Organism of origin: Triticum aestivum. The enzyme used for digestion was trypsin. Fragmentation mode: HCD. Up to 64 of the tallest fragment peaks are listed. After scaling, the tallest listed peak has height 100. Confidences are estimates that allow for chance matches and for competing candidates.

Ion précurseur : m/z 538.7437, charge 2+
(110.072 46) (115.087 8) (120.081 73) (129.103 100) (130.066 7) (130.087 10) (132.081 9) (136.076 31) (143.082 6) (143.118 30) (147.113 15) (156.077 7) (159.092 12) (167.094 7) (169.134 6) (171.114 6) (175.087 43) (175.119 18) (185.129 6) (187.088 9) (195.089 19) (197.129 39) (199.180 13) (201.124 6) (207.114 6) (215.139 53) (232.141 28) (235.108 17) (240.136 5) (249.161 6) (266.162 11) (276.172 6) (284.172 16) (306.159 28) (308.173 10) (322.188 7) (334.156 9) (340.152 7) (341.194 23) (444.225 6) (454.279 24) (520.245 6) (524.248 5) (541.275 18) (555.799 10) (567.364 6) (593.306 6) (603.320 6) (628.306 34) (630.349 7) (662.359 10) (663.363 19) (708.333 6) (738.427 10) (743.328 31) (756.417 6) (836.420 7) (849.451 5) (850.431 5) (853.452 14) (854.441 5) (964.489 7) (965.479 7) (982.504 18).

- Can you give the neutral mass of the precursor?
  Result 1075.473 Da; calc: (m/z − 1.00728) × 2.

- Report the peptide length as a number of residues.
  The peptide is 9 residues long.

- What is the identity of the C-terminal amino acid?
  Residue: arginine (R).

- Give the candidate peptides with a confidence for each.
  FWDSPPDGR [confident]

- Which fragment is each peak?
  y1+ (175.12) | y2+ (232.14) | y4+ (444.23) | y5+ (541.28) | y6+ (628.31) | y7+ (743.33) | b2+ (334.16) | y5-NH3+ (524.25) | a2+ (306.16) | F immonium (120.08) | W immonium (159.09)

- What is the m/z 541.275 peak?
  Ion: y5+. m/z: 541.275. Corresponds to the last 5 residues (PPDGR), charge 1+.